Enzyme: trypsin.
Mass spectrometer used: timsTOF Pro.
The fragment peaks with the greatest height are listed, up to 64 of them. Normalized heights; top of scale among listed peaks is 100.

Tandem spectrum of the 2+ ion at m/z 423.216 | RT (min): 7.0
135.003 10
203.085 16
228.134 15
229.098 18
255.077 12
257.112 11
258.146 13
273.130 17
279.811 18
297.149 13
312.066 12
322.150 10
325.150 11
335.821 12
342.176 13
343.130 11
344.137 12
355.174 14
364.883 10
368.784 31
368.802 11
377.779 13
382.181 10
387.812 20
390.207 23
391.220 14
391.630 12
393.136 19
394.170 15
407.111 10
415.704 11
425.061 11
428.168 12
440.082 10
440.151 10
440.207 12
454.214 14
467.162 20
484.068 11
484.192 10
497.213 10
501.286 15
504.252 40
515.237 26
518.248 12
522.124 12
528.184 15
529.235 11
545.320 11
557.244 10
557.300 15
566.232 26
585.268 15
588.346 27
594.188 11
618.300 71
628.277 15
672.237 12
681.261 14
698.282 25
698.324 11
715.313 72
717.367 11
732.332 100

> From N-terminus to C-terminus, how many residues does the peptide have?
Residues: 7.

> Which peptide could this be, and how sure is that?
LNNNWGK
ID confidence: 0.90

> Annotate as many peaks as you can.
y(6) = 732.332; y(6)-NH3 = 715.313; y(5) = 618.300; y(4) = 504.252; y(3) = 390.207; b(2) = 228.134; b(3) = 342.176; b(3)-NH3 = 325.150

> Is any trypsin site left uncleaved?
No missed sites.